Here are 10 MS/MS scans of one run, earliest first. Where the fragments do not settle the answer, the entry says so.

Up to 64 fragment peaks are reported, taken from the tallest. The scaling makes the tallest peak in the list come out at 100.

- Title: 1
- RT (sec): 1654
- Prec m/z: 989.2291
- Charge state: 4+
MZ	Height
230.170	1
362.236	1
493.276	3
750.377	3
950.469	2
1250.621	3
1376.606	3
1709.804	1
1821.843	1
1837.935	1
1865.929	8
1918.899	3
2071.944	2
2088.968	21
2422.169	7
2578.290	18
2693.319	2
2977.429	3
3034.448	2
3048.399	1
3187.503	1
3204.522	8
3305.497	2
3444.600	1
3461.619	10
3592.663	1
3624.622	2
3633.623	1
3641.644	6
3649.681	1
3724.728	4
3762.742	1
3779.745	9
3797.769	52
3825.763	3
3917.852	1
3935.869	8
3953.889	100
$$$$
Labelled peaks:
| m/z | ion |
|---|---|
| 3953.889 | precursor |
| 2088.968 | y22 |
| 2578.290 | y24 |
| 3461.619 | y34 |
| 1865.929 | b14 |
| 3204.522 | y31 |
| 2977.429 | y28 |
| 750.377 | b5 |
| 493.276 | b2 |
| 1918.899 | y20 |
| 1250.621 | y13 |
| 1376.606 | b12 |
| 950.469 | y10 |
| 3034.448 | y29 |
| 2071.944 | y22-NH3 |
| 2693.319 | y25 |
| 3187.503 | y31-NH3 |
| 3444.600 | y34-NH3 |
| 1837.935 | a14 |
| 3592.663 | y35 |
| 362.236 | b1 |
| 3762.742 | b35-NH3 |
| 1821.843 | y19 |
Potential peptides: {"(tmtpro)-GMP(ox)GSP(ox)GGP(ox)GNDGK(tmtpro)P(ox)GPP(ox)GSQGESGRP(ox)GPP(ox)GPSGPR": "uncertain, 40%"}

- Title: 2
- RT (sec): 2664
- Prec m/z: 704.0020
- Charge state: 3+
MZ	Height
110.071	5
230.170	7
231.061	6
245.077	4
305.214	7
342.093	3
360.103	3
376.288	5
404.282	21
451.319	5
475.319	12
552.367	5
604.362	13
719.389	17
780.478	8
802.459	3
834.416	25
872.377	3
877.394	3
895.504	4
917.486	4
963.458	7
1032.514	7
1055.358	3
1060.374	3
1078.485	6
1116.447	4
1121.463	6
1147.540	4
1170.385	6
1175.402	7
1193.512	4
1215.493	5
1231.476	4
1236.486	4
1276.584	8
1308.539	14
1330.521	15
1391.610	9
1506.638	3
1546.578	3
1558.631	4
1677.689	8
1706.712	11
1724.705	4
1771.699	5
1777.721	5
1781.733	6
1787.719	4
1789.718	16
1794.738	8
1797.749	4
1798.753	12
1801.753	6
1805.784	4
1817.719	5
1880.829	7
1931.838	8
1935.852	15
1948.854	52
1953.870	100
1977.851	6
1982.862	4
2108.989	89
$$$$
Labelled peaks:
| m/z | ion |
|---|---|
| 834.416 | b5 |
| 404.282 | b1 |
| 719.389 | b4 |
| 1330.521 | b9 |
| 604.362 | b3 |
| 475.319 | b2 |
| 1706.712 | y12 |
| 1391.610 | y9 |
| 1276.584 | y8 |
| 780.478 | y4 |
| 305.214 | intact tag |
| 1032.514 | y6 |
| 963.458 | b6 |
| 1078.485 | b7 |
| 376.288 | a1 |
| 451.319 | y1 |
| 552.367 | y2 |
| 1193.512 | b8 |
| 917.486 | y5 |
| 1558.631 | b11 |
| 1147.540 | y7 |
| 342.093 | internal EDD-H2O |
| 360.103 | internal EDD |
| 1506.638 | y10 |
Potential peptides: {"(tmtpro)-VAEDDEDDDVETK(tmtpro) with a sodium ion in place of a proton (+21.982 Da) (unlocalised)": "probable, 90%"}

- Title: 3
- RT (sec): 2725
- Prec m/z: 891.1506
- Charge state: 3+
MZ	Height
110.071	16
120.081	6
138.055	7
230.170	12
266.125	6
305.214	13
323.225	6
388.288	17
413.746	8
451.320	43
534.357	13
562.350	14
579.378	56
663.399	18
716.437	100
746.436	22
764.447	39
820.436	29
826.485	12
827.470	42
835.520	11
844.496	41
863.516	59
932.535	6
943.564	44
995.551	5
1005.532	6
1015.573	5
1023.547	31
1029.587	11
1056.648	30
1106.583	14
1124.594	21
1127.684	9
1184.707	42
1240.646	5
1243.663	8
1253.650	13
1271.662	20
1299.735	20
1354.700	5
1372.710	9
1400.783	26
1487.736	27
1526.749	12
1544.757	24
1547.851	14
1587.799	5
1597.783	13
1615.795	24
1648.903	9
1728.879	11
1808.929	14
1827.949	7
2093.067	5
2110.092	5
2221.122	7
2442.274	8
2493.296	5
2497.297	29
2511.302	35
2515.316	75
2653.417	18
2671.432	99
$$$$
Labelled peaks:
| m/z | ion |
|---|---|
| 716.437 | y3 |
| 2671.432 | precursor |
| 863.516 | b5 |
| 579.378 | y2 |
| 943.564 | y5 |
| 451.320 | y1 |
| 827.470 | y4-NH3 |
| 1184.707 | y8 |
| 844.496 | y4 |
| 764.447 | b4 |
| 1023.547 | b6 |
| 1056.648 | y6 |
| 1487.736 | b10 |
| 1400.783 | y10 |
| 1544.757 | b11 |
| 1615.795 | b12 |
| 746.436 | b4-H2O |
| 1124.594 | b7 |
| 1299.735 | y9 |
| 1271.662 | b8 |
| 663.399 | b3 |
| 110.071 | imm. H |
| 1106.583 | b7-H2O |
| 1808.929 | y13 |
| 1547.851 | y11 |
| 562.350 | y2-NH3 |
| 305.214 | intact tag |
| 534.357 | b2 |
| 1253.650 | b8-H2O |
| 1597.783 | b12-H2O |
| 1526.749 | b11-H2O |
| 826.485 | y4-H2O |
| 1728.879 | b13 |
| 835.520 | a5 |
| 1372.710 | b9 |
| 1648.903 | y12 |
| 1127.684 | y7 |
| 1243.663 | a8 |
| 2221.122 | b17 |
| 1827.949 | b14 |
| 120.081 | imm. F |
| 266.125 | internal QH |
| 1005.532 | b6-H2O |
| 1354.700 | b9-H2O |
| 995.551 | a6 |
| 1587.799 | a12 |
| 2093.067 | b16 |
Potential peptides: {"(tmtpro)-KTETVC(cam)TFTDGALVQHQK(tmtpro)": "probable, 95%"}

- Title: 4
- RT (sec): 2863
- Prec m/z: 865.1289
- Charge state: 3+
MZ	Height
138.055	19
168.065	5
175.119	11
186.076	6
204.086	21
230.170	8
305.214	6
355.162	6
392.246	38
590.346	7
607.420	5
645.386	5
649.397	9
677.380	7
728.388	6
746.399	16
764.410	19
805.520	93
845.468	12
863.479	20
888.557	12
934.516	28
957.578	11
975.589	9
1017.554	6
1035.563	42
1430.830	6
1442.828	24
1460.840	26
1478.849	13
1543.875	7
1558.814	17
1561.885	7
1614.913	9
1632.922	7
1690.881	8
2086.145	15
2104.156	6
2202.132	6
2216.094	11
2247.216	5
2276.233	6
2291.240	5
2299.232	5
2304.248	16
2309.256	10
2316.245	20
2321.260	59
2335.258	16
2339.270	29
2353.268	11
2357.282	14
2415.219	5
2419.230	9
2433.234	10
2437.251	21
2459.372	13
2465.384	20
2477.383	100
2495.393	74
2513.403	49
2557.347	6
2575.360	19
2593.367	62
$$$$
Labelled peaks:
| m/z | ion |
|---|---|
| 805.520 | y4 |
| 2593.367 | precursor |
| 1035.563 | b8 |
| 392.246 | b1 |
| 934.516 | b7 |
| 1460.840 | y11-H3PO4 |
| 863.479 | b6 |
| 764.410 | b5 |
| 1558.814 | y11 |
| 746.399 | b5-H2O |
| 888.557 | y5-H3PO4 |
| 845.468 | b6-H2O |
| 175.119 | y1 |
| 975.589 | y6-H3PO4 |
| 1690.881 | b15-H3PO4 |
| 1632.922 | y13-H3PO4 |
| 590.346 | b3 |
| 677.380 | b4 |
| 1561.885 | y12-H3PO4 |
| 2104.156 | y18-H3PO4 |
| 1017.554 | b8-H2O |
| 305.214 | intact tag |
| 2202.132 | y18 |
| 607.420 | y2 |
Potential peptides: {"(tmtpro)-SPTSSVATPSSTIST(ph)PTK(tmtpro)R": "probable, 95%"}

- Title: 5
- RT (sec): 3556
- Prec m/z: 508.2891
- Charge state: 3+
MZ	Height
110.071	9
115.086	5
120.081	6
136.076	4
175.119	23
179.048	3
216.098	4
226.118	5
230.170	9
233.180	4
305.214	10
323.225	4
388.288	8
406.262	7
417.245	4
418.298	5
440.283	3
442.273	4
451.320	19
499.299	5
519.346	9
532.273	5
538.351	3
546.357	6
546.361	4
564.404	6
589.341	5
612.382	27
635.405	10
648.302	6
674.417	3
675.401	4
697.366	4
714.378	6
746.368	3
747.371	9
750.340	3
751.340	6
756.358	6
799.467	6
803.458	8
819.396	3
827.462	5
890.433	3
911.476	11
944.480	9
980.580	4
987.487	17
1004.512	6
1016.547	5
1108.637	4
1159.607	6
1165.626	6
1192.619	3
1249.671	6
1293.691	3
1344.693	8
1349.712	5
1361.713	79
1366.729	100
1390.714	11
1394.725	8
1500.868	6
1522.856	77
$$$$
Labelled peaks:
| m/z | ion |
|---|---|
| 1522.856 | precursor |
| 612.382 | y5 |
| 175.119 | y1 |
| 987.487 | y9-NH3 |
| 911.476 | b6 |
| 305.214 | intact tag |
| 519.346 | b2 |
| 406.262 | b1 |
| 1004.512 | y9 |
| 1249.671 | b9 |
| 499.299 | y4 |
| 890.433 | y8-NH3 |
| 819.396 | y7-NH3 |
Potential peptides: {"(tmtpro)-TIPASDLPQVR + a sodium ion in place of a proton (+21.982 Da) (site open)": "probable, 90%"}

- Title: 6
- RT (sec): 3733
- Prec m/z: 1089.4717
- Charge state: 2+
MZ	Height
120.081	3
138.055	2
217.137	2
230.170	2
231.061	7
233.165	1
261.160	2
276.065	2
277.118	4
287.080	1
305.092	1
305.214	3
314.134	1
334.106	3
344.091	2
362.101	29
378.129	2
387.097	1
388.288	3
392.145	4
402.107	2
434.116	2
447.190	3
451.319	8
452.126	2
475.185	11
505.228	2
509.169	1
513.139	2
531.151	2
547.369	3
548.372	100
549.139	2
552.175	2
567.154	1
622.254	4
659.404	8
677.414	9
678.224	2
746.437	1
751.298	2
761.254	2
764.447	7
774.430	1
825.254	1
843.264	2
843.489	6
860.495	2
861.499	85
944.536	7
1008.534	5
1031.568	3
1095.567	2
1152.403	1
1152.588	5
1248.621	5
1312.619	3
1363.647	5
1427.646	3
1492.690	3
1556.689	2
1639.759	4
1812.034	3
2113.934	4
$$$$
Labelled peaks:
| m/z | ion |
|---|---|
| 548.372 | y2 |
| 861.499 | y5 |
| 362.101 | b3 |
| 475.185 | b4 |
| 677.414 | y3 |
| 451.319 | y1 |
| 659.404 | y3-H2O |
| 764.447 | y4 |
| 231.061 | b2 |
| 944.536 | y6-CH4SO |
| 843.489 | y5-H2O |
| 1008.534 | y6 |
| 1248.621 | y9-CH4SO |
| 1363.647 | y10-CH4SO |
| 1152.588 | y8 |
| 1639.759 | y12-CH4SO |
| 392.145 | internal FED |
| 277.118 | internal FE |
| 622.254 | b5 |
| 120.081 | imm. F |
| 334.106 | a3 |
| 1312.619 | y9 |
| 1492.690 | y11-CH4SO |
| 447.190 | a4 |
| 305.214 | intact tag |
| 1031.568 | y7-CH4SO |
| 1427.646 | y10 |
| 751.298 | b6 |
| 1095.567 | y7 |
| 505.228 | internal IFED |
| 452.126 | internal C(cam)GSM(ox) |
| 261.160 | internal IF |
| 344.091 | b3-H2O |
| 552.175 | internal FEDC(cam) |
| 276.065 | internal DC(cam) |
| 1556.689 | y11 |
| 305.092 | internal C(cam)GS |
| 233.165 | internal IF-CO |
| 287.080 | internal C(cam)GS-H2O |
| 746.437 | y4-H2O |
| 1152.403 | b10-H2O |
| 314.134 | internal PSE |
Potential peptides: {"DDMIFEDC(cam)GSM(ox)PSEPK(tmtpro)": "secure, 99%"}

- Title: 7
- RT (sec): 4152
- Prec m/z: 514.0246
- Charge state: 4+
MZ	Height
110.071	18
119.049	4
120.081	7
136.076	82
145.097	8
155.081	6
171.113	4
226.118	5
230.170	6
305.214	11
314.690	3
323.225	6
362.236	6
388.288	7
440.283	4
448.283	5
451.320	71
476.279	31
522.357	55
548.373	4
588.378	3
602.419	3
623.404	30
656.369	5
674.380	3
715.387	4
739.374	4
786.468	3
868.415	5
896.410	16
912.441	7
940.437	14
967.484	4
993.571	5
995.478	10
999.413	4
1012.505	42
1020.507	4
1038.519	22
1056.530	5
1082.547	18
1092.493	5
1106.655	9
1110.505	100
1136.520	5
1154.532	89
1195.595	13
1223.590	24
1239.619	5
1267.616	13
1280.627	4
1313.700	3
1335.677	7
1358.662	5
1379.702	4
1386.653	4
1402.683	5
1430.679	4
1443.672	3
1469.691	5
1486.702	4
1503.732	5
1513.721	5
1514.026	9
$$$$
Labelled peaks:
| m/z | ion |
|---|---|
| 1154.532 | b8 |
| 136.076 | imm. Y |
| 451.320 | y1 |
| 522.357 | y2 |
| 476.279 | b2 |
| 623.404 | y3 |
| 940.437 | b6 |
| 1267.616 | b9 |
| 305.214 | intact tag |
| 912.441 | a6 |
| 362.236 | b1 |
| 1136.520 | b8-H2O |
| 1513.721 | b11-H2O |
| 656.369 | b4-H2O |
| 1239.619 | a9 |
| 1402.683 | a10 |
| 448.283 | a2 |
| 1379.702 | y9 |
| 1280.627 | y8 |
| 1430.679 | b10 |
| 786.468 | y4 |
| 674.380 | b4 |
Potential peptides: {"(tmtpro)-GNPTVEVDLYTAK(tmtpro) plus a calcium ion in place of two protons (+37.947 Da), site not determined": "probable, 90%"}

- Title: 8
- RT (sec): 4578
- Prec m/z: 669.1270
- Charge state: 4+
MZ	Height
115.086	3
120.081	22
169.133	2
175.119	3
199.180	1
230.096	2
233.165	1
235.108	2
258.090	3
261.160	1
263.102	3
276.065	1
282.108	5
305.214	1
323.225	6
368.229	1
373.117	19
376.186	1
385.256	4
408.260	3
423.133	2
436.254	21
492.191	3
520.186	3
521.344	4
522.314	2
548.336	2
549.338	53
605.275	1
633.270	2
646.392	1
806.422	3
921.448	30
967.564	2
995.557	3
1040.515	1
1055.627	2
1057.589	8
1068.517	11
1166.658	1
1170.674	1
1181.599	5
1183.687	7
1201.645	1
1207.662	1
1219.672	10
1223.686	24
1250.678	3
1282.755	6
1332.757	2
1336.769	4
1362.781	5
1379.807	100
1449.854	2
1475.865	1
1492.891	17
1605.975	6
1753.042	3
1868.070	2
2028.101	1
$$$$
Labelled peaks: -
Potential peptides: unassigned

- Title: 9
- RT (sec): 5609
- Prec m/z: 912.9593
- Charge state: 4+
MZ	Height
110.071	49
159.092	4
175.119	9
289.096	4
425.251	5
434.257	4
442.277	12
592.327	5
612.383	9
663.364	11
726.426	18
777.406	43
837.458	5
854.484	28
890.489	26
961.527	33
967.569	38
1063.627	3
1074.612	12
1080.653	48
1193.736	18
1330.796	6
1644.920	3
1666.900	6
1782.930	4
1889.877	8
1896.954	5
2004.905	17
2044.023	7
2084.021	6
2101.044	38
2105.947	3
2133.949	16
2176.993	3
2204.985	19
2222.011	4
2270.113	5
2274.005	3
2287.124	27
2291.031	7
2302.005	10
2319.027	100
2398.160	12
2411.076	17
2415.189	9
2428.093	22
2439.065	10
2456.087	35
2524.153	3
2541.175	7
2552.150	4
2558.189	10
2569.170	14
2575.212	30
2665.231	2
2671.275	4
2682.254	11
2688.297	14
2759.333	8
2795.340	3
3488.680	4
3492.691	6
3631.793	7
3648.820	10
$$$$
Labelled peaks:
| m/z | ion |
|---|---|
| 2319.027 | b18 |
| 110.071 | imm. H |
| 1080.653 | y10 |
| 777.406 | b5 |
| 967.569 | y9 |
| 2101.044 | y19 |
| 2456.087 | b19 |
| 961.527 | b7 |
| 2575.212 | y22 |
| 854.484 | y8 |
| 2287.124 | y20 |
| 890.489 | b6 |
| 2428.093 | a19 |
| 2204.985 | b17 |
| 726.426 | y7 |
| 1193.736 | y11 |
| 2004.905 | b15 |
| 2133.949 | b16 |
| 2569.170 | b20 |
| 2688.297 | y23 |
| 442.277 | y4 |
| 2398.160 | y21-NH3 |
| 1074.612 | b8 |
| 663.364 | b4 |
| 2682.254 | b21 |
| 2439.065 | b19-NH3 |
| 2302.005 | b18-NH3 |
| 3648.820 | precursor |
| 2558.189 | y22-NH3 |
| 612.383 | y6 |
| 175.119 | y1 |
| 2415.189 | y21 |
| 1889.877 | b14 |
| 2759.333 | y24 |
| 2044.023 | y18 |
| 2291.031 | a18 |
| 2541.175 | a20 |
| 1330.796 | y12 |
| 2084.021 | y19-NH3 |
| 425.251 | y4-NH3 |
| 837.458 | y8-NH3 |
| 1896.954 | y17 |
| 592.327 | b3 |
| 2270.113 | y20-NH3 |
| 434.257 | b1 |
| 159.092 | imm. W |
| 2552.150 | b20-NH3 |
| 289.096 | internal C(cam)Q |
| 2671.275 | y23-NH3 |
| 1644.920 | y15 |
| 2176.993 | a17 |
| 2795.340 | b22 |
| 1063.627 | y10-NH3 |
| 2105.947 | a16 |
| 2665.231 | b21-NH3 |
Potential peptides: {"(tmtpro)-ETGANLAIC(cam)QWGFDDEANHLLLQNGLPAVR, carrying a sodium ion in place of a proton (+21.982 Da) at an undetermined site": "probable, 90%"}

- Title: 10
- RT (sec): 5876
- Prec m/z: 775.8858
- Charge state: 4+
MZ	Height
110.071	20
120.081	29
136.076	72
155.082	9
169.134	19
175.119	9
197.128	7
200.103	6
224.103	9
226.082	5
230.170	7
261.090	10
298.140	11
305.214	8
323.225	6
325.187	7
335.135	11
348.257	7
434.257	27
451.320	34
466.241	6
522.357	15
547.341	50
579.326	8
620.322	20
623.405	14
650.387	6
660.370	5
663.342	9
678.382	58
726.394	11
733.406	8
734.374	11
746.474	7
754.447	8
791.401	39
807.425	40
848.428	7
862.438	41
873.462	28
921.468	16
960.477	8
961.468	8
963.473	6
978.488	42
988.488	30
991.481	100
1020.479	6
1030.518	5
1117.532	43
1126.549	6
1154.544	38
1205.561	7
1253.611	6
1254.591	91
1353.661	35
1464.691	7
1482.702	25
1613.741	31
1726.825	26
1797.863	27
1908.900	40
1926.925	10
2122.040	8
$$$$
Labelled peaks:
| m/z | ion |
|---|---|
| 1254.591 | y9 |
| 136.076 | imm. Y |
| 678.382 | b3 |
| 547.341 | b2 |
| 1117.532 | y8 |
| 978.488 | b6 |
| 807.425 | b4 |
| 1908.900 | y15-NH3 |
| 1353.661 | y10 |
| 1613.741 | y12 |
| 988.488 | y7 |
| 120.081 | imm. F |
| 873.462 | y6 |
| 1797.863 | y14 |
| 434.257 | b1 |
| 1726.825 | y13 |
| 1482.702 | y11 |
| 110.071 | imm. H |
| 169.134 | internal PV-CO |
| 921.468 | b5 |
| 726.394 | y5 |
| 261.090 | internal ME |
| 175.119 | y1 |
| 155.082 | internal GP |
| 961.468 | b6-NH3 |
| 2122.040 | y17 |
| 960.477 | b6-H2O |
| 579.326 | y4 |
| 305.214 | intact tag |
| 325.187 | internal PVQ |
| 1464.691 | y11-H2O |
| 197.128 | internal PV |
| 200.103 | internal QA |
| 963.473 | y15(2+) |
| 466.241 | y3 |
| 650.387 | a3 |
| 660.370 | b3-H2O |
Potential peptides: {"(tmtpro)-ELMENGPVQALMEVHEDFFLYQR at M+1": "secure, 99%"}

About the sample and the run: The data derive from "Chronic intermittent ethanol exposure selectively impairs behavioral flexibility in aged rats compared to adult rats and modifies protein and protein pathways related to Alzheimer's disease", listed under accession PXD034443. Material from Rattus norvegicus was analysed. Sample details: material: hippocampus; time: young adult (8 weeks old at start); tmt mix: ethanol gavage and water gavage rats; fraction: 24. Proteins were subjected to digestion with trypsin. The mass spectrometer used for acquisition was Q Exactive HF.